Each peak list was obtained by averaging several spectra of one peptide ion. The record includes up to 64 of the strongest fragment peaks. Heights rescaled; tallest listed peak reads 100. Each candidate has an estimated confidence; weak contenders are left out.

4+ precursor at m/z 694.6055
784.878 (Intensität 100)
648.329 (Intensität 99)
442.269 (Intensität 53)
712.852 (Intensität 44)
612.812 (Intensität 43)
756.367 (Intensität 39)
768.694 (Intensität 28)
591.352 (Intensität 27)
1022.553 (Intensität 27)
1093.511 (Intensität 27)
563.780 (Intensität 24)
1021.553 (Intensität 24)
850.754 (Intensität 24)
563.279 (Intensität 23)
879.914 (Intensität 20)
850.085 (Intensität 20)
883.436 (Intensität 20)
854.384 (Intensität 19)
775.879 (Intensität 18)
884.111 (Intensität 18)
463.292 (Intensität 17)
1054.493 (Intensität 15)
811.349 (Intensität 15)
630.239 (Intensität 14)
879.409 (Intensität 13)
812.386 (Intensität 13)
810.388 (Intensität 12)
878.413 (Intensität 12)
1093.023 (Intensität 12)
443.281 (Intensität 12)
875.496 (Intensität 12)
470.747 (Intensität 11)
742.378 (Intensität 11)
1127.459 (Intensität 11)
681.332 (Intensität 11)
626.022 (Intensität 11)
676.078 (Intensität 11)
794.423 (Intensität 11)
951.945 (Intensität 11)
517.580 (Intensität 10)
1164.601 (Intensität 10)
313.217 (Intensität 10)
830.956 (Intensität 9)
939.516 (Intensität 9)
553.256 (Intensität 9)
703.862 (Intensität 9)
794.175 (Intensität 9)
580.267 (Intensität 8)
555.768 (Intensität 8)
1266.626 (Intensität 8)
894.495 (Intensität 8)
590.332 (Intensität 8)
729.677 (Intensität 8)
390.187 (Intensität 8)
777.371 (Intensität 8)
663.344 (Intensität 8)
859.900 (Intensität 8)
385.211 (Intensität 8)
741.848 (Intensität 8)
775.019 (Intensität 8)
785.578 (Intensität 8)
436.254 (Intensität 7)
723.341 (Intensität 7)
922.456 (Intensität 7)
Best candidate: GAVLIHPWFWGSEAVGEEPRDPAVR
Est. probability: 0.99
Monoisotopic mass: 2774.3929 Da | Backbone bonds with an ion: 11 of 24
Fragment matches:
y4: 442.269
internal VLIH: 463.292
y10^2+: 563.279
y10^2+ iso1: 563.780
b6: 591.352
y11^2+: 612.812
y12^2+: 648.329
y13^2+: 712.852
y14^2+: 756.367
y15-H2O^2+: 775.879
y15^2+: 784.878
y21^3+: 812.386
y22^3+: 850.085
y8-NH3: 922.456
b9: 1021.553
b9 iso1: 1022.553
y19^2+: 1093.023
y19^2+ iso1: 1093.511

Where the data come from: The sample comes from Zea mays. The fragmentation method was CID.